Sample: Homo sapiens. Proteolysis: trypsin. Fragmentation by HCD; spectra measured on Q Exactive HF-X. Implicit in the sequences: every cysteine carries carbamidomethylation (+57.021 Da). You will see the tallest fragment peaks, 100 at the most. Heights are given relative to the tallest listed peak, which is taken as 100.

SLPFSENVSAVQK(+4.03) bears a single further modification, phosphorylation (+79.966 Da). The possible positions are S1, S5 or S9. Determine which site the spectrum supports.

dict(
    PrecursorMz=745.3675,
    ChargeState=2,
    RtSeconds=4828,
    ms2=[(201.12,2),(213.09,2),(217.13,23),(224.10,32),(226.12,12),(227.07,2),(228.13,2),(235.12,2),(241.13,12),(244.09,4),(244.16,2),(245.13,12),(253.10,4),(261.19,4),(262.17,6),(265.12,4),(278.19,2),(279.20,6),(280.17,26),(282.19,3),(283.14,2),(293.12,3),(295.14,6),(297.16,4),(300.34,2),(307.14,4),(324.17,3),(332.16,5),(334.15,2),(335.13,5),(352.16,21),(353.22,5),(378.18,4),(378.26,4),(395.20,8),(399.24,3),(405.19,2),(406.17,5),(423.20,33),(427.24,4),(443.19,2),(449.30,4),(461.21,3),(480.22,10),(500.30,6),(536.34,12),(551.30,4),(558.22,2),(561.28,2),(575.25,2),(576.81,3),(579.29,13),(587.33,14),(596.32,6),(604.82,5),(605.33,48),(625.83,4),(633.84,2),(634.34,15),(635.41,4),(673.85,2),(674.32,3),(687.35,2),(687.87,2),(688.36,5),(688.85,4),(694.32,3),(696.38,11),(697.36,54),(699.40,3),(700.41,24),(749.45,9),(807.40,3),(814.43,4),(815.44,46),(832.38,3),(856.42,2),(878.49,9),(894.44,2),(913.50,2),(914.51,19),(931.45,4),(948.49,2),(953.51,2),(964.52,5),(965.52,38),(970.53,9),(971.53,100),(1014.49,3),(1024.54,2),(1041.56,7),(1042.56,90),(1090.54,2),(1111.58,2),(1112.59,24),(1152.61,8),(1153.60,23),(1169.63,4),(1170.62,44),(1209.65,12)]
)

The modified residue is S1: S(+79.97)LPFSENVSAVQK(+4.03). The modification must be on S1, not on S5, to fit y11 2+ at 605.33, y9 at 965.52 and y10 at 1112.59. The signal assigned to y11 2+ at 605.33, y9 at 965.52 and y10 at 1112.59 is compatible with S1 and not with S9.

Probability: 0.99
Fragment ions:
253.10  a2
261.19  y2-H2O
262.17  y2-NH3
279.20  y2
280.17  b3-H3PO4
332.16  int(PFS)
378.26  y3
427.24  b4-H3PO4
449.30  y4
461.21  int(PFSE)
536.34  y5
575.25  int(PFSEN)
596.32  y11-H2O 2+
605.33  y11 2+
635.41  y6
674.32  int(PFSENV)
696.38  parent-H3PO4 2+
749.45  y7
856.42  b8-H3PO4
878.49  y8
948.49  y9-NH3
965.52  y9
1014.49  b10-H3PO4
1112.59  y10
1209.65  y11